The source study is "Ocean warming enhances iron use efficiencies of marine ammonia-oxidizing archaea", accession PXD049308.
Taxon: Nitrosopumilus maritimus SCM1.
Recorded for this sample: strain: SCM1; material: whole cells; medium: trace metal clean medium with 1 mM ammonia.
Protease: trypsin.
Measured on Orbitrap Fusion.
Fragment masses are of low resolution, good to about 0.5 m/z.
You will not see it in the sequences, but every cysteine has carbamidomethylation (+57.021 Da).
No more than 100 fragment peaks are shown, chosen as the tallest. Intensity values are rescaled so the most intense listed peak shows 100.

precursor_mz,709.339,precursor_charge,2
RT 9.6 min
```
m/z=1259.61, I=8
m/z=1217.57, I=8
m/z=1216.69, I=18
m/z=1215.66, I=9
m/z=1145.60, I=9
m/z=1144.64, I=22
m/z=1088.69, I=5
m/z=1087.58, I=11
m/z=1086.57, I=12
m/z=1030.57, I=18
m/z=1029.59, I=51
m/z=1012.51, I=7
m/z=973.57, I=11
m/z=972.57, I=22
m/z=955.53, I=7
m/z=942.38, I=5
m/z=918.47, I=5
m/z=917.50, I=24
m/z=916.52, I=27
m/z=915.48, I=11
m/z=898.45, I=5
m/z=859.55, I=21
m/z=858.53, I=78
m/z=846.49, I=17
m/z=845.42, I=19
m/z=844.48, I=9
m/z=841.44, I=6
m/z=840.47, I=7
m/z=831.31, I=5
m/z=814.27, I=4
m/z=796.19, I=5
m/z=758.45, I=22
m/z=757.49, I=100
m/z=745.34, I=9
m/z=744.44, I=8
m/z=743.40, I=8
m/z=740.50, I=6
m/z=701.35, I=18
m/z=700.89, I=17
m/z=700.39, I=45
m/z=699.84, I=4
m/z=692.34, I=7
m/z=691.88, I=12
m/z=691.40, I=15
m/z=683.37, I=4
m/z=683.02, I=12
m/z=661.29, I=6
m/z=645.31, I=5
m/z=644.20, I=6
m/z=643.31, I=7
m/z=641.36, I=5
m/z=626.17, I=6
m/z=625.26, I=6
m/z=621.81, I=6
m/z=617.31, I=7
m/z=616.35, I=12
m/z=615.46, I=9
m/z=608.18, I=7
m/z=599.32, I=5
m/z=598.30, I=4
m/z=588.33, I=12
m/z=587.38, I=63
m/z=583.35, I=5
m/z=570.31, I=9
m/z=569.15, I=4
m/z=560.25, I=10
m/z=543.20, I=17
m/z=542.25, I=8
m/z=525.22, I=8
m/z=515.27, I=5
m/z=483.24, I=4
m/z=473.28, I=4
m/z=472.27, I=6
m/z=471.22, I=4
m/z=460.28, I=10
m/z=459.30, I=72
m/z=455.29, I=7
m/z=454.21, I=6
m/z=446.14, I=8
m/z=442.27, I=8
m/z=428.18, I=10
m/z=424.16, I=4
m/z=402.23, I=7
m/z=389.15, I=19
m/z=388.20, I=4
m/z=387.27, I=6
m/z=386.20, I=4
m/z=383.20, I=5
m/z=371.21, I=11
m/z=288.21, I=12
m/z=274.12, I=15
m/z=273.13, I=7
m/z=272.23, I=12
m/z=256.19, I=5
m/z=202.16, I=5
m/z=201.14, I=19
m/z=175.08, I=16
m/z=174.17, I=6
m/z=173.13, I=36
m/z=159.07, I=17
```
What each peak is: b2 at 159.07, y1 at 175.08, b3-H2O at 256.19, b3 at 274.12, y2 at 288.21, b4-H2O at 371.21, b4 at 389.15, y3 at 402.23, b5-H2O at 428.18, y4-NH3 at 442.27, b5 at 446.14, y4 at 459.30, y4 isotope at 460.28, y10++ at 515.27, b6-H2O at 542.25, b6-NH3 at 543.20, b6 at 560.25, y5-NH3 at 570.31, y5 at 587.38, y5 isotope at 588.33, b7-H2O at 643.31, b7 at 661.29, y6-NH3 at 683.37, y7-NH3 at 740.50, y7 at 757.49, y7 isotope at 758.45, b9-NH3 at 814.27, b9 at 831.31, y8-H2O at 840.47, y8 at 858.53, y8 isotope at 859.55, b10-NH3 at 942.38, y9-NH3 at 955.53, y9 at 972.57, y9 isotope at 973.57, y10-NH3 at 1012.51, y10 at 1029.59, y10 isotope at 1030.57, y11 at 1144.64, y11 isotope at 1145.60, y12 at 1259.61
Hits:
- TGDDGNTGLQGNLR, probability 99%
Share of listed intensity explained: 56%
Backbone bonds with an ion: 11 of 13
Source protein: ATP--cobalamin adenosyltransferase (Nmar_0858, A9A1B9)
Observed mass: 1416.663 Da
Order taken from the database: T1-G2, G8-L9